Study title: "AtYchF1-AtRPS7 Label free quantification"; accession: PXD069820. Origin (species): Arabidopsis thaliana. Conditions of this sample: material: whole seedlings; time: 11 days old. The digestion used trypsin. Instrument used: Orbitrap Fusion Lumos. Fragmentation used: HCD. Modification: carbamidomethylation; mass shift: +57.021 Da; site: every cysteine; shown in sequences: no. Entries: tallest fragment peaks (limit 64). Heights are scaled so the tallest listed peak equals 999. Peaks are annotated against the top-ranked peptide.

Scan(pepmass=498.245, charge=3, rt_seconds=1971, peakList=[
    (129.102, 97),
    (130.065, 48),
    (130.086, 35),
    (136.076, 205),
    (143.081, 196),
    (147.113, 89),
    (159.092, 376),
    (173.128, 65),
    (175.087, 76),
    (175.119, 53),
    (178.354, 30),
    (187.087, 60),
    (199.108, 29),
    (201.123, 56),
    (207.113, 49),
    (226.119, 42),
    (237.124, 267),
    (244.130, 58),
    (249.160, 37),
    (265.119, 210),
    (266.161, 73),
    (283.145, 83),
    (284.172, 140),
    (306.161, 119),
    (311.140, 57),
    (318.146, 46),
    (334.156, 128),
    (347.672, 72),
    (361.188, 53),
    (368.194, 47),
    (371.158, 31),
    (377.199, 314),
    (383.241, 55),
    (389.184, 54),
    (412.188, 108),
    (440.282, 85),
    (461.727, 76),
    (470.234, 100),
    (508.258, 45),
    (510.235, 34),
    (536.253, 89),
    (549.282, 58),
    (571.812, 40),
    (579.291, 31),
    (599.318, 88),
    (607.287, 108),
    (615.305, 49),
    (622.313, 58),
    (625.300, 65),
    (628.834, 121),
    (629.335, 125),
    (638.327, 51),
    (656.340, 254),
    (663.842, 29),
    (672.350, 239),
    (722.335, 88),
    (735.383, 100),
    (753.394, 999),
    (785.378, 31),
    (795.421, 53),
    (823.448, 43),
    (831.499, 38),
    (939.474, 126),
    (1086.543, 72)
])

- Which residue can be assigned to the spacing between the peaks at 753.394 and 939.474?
  The step is 186.080; tryptophan (W) has residue mass 186.079 and matches it.

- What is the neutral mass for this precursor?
  Computed: 1491.713 Da. Method: (m/z − 1.00728) × 3.

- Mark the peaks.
  - 147.11: y1
- 284.17: y2
- 383.24: y3
- 599.32: y5
- 656.34: y6
- 753.39: y7
- 377.20: y7^2
- 939.47: y8
- 470.23: y8^2
- 1086.54: y9
- 625.30: y10^2
- 143.08: b2
- 244.13: b3
- 129.10: y1-18
- 130.09: y1-17
- 266.16: y2-18
- 638.33: y6-18
- 735.38: y7-18
- 368.19: y7-18^2
- 461.73: y8-17^2
- 226.12: b3-18
- 389.18: b4-18
- 536.25: b5-18
- 722.34: b6-18
- 237.12: internal TY-28
- 265.12: internal TY
- 283.15: internal YF-28
- 306.16: internal FW-28
- 311.14: internal YF
- 334.16: internal FW
- 371.16: internal PGSE
- 412.19: internal TYF
- 607.29: internal PGSEVH
- 136.08: Imm-Y
- 159.09: Imm-W

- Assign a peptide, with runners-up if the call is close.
  AATYFWPGSEVHK
Assignment confidence: 0.99
Competing matches: none close

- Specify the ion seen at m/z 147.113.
  m/z 147.113 is y1: the last residue (K), charge 1+.

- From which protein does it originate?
  Alkaline-phosphatase-like family protein (At4g29680, Q9SU83), residues 210 to 222 (shared; other genes: 1).